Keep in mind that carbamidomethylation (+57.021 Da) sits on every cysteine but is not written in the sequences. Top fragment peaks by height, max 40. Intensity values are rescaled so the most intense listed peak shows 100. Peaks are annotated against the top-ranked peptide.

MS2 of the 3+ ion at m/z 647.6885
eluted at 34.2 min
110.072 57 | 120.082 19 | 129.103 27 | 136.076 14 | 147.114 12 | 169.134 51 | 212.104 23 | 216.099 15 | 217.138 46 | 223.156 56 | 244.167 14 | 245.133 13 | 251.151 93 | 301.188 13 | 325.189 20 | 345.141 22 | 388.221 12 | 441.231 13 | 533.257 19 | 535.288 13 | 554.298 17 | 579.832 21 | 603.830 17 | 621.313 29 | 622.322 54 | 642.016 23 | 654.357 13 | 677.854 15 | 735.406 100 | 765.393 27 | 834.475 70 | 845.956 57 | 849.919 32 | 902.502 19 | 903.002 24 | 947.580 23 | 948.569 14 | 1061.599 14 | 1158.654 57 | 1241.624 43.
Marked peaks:
| m/z | ion |
|---|---|
| 147.114 | y1 +K |
| 244.167 | y2 +P |
| 301.188 | y3 +G |
| 388.221 | y4 +S |
| 535.288 | y5 +F |
| 622.322 | y6 +S |
| 735.406 | y7 +I |
| 834.475 | y8 +V |
| 1061.599 | y10 +NL |
| 1158.654 | y11 +P |
| 579.832 | y11(2+) |
| 845.956 | y16(2+) |
| 902.502 | y17(2+) +L |
| 251.151 | b2 +HL |
| 654.357 | b6 |
| 554.298 | b10(2+) |
| 603.830 | b11(2+) +V |
| 129.103 | y1-H2O |
| 765.393 | b7-H2O |
| 223.156 | a2 |
| 642.016 | parent-NH3(3+) |
| 212.104 | PN internal |
| 325.189 | PNL internal |
| 110.072 | immonium H |
| 120.082 | immonium F |
| 903.002 | y17(2+)+i |
Best hit: HLSTSKEPNLVISFSGPK
Probability: 0.99
Formula: C87H141N23O27 | Monoisotopic mass: 1940.0367 Da | Protein match: Autophagy-related protein 2 homolog B (ATG2B, Q96BY7) | Organism: Homo sapiens | Neutral mass: 1940.044 Da

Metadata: Species sampled: Homo sapiens. The protease used was trypsin. MS2 fragmentation method: HCD.